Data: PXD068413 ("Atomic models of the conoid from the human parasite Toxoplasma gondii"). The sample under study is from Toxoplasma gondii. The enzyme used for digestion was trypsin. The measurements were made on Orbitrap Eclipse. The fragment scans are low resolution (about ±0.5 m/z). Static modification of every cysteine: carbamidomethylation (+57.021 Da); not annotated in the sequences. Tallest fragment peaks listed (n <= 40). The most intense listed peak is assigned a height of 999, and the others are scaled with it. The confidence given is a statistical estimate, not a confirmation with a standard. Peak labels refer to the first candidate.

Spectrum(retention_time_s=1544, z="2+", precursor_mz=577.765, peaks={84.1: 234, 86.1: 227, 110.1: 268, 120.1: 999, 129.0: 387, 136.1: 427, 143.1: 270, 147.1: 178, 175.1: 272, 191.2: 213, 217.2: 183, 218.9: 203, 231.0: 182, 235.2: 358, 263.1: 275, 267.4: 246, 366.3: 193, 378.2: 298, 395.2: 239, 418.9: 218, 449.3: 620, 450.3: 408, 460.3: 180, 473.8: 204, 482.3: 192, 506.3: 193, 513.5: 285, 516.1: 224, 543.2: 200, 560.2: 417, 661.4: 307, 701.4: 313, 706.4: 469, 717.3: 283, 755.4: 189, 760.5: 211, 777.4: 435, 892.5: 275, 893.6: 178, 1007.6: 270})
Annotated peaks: 175.1 -> y1; 235.2 -> a2; 263.1 -> b2; 378.2 -> b3; 449.3 -> b4; 450.3 -> y3; 560.2 -> b5-NH3; 706.4 -> y5; 760.5 -> y6-NH3; 777.4 -> y6; 892.5 -> y7; 893.6 -> y7 M+1; 1007.6 -> y8
Interpretation: FDDAQQFQR (firm)
Elemental formula: C50H71N15O17 | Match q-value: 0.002 | Precursor neutral mass: 1153.515 Da